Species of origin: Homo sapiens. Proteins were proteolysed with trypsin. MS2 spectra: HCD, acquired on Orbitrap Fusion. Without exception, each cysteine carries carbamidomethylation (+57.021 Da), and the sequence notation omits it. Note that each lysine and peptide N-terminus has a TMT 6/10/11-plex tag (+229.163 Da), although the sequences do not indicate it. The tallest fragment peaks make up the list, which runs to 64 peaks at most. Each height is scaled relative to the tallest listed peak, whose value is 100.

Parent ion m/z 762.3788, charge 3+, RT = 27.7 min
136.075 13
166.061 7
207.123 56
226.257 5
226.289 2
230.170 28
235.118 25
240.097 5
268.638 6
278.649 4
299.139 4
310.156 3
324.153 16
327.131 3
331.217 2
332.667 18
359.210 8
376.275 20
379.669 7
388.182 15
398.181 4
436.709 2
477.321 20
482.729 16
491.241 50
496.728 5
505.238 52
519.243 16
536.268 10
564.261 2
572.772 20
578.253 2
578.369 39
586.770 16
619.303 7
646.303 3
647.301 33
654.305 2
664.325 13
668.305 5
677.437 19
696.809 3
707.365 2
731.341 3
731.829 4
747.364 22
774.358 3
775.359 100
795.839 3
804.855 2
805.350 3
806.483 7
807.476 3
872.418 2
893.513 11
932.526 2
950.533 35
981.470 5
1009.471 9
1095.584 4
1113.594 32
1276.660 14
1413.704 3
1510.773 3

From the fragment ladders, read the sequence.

The uncharged mass of the precursor at m/z 762.3788 (3+) is 2284.115 Da.

y series read C-terminus first; origin at water plus a proton (19.018):
y1 376.275: +357.257 = K(+229.16)
y2 477.321: +101.046 = T
y3 578.369: +101.048 = T
y4 677.437: +99.068 = V
y5 806.483: +129.046 = E
y6 893.513: +87.030 = S
y7 950.533: +57.020 = G
y8 1113.594: +163.061 = Y
y9 1276.660: +163.066 = Y
y11 1510.773: +234.113 = a gap, perhaps A + Y, or F + S, or H + P
Gap between the last y ion and the whole peptide (MH+): 774.35 = a stretch of undetermined residues

Series: b; read from: N-terminus; start: a proton (1.007):
b1 359.210: +358.203 = E with the terminal +229.16
b2 519.243: +160.033 = C(+57.02)
b3 647.301: +128.058 = Q
b4 775.359: +128.058 = Q
b5 872.418: +97.059 = P
b6 1009.471: +137.053 = H

ECQQPHYYGSEVTTK, calculated mass 2284.120 Da, is the peptide that was matched.

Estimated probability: 0.99
Ion assignments:
376.28	y1
477.32	y2
578.37	y3
677.44	y4
806.48	y5
893.51	y6
950.53	y7
1113.59	y8
1276.66	y9
707.37	y10(2+)
1510.77	y11
359.21	b1
519.24	b2
647.30	b3
775.36	b4
872.42	b5
1009.47	b6
505.24	b6(2+)
586.77	b7(2+)
668.31	b8(2+)
696.81	b9(2+)
804.86	b11(2+)
932.53	y7-18
1095.58	y8-18
496.73	b6-17(2+)
578.25	b7-17(2+)
795.84	b11-18(2+)
331.22	a1
619.30	a3
747.36	a4
981.47	a6
207.12	int PH-28
235.12	int PH
299.14	int YY-28
327.13	int YY
398.18	int PHY
136.08	imm Y
230.17	whole tag
805.35	b11(2+) 13C